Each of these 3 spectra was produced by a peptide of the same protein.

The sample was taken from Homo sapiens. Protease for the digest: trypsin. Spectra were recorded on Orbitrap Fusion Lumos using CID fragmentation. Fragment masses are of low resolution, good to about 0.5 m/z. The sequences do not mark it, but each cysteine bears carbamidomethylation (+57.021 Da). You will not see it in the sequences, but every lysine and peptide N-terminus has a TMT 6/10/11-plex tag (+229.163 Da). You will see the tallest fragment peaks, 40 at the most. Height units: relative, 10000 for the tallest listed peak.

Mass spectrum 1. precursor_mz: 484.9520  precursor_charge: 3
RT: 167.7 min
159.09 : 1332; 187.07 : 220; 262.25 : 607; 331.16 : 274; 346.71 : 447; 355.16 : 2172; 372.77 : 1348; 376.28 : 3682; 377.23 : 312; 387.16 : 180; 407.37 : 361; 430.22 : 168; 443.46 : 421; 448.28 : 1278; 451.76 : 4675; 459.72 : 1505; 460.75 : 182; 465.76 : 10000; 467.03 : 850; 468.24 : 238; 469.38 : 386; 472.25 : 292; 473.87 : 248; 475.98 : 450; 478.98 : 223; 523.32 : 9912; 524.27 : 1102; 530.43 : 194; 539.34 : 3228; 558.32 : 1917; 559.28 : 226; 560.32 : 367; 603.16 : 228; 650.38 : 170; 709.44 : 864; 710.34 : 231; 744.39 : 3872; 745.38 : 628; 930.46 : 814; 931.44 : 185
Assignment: TVQWWFK - high, 99%
Explained peaks:
159.09  imm(W)
262.25  y2^2
331.16  b1
355.16  y3^2
372.77  b4^2
376.28  y1
377.23  y1 13C
430.22  b2
448.28  y4^2
465.76  b5^2
478.98  precursor-H2O^3
523.32  y2
524.27  y2 13C
539.34  b6^2
558.32  b3
559.28  b3 13C
709.44  y3
710.34  y3 13C
744.39  b4
745.38  b4 13C
930.46  b5
931.44  b5 13C

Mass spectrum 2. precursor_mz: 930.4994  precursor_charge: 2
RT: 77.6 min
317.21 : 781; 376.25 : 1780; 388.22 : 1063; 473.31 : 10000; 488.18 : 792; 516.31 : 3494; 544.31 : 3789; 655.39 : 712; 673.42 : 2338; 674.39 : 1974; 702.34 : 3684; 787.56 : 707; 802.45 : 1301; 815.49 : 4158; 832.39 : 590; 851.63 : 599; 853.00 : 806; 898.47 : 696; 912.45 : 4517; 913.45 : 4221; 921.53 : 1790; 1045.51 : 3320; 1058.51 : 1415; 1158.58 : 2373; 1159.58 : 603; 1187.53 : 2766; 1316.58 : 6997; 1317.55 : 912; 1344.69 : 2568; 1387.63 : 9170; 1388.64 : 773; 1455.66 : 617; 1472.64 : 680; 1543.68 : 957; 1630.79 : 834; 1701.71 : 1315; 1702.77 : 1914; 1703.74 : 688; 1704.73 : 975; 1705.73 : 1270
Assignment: SAQWLDQEEAPK - high, 99%
Explained peaks:
317.21  b1
376.25  y1
388.22  b2
473.31  y2
488.18  a3
516.31  b3
544.31  y3
655.39  y4-H2O
673.42  y4
702.34  b4
787.56  a5
802.45  y5
815.49  b5
912.45  b6-H2O
921.53  precursor-H2O^2
1045.51  y7
1058.51  b7
1158.58  y8
1187.53  b8
1316.58  b9
1317.55  b9 13C
1344.69  y9
1387.63  b10
1388.64  b10 13C
1455.66  y10-NH3
1472.64  y10
1543.68  y11

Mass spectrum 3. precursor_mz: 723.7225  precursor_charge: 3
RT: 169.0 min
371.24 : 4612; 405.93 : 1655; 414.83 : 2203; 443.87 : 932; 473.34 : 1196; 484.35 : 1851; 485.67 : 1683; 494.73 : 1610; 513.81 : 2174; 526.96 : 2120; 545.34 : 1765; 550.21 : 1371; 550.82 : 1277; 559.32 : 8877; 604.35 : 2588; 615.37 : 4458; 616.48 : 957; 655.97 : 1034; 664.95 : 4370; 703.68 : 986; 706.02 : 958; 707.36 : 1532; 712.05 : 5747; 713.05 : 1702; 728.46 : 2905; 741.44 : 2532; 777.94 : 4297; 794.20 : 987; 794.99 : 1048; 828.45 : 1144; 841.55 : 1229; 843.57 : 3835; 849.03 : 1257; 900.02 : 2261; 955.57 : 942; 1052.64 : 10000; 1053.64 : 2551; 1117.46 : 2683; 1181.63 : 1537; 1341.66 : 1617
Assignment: FLNHSCEPNLLMIPVR - high, 99%
Explained peaks:
371.24  y3
414.83  b5^2
484.35  y4
494.73  b6^2
526.96  y9^2
559.32  b7^2
604.35  b3
615.37  y5
616.48  y5 13C
655.97  b9-H2O^2
664.95  b9^2
706.02  y12-H2O^2
728.46  y6
741.44  b4
777.94  b11^2
828.45  b5
841.55  y7
843.57  b12^2
900.02  b13^2
955.57  y8
1052.64  y9
1053.64  y9 13C
1117.46  b7
1181.63  y10
1341.66  y11

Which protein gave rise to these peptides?
Histone-lysine N-methyltransferase SETMAR (SETMAR, Q53H47).

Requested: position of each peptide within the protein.
FLNHSCEPNLLMIPVR (221-236), TVQWWFK (385-391), SAQWLDQEEAPK (508-519).

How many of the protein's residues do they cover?
Of the 684 residues in the protein, the peptides cover 35, or 5%.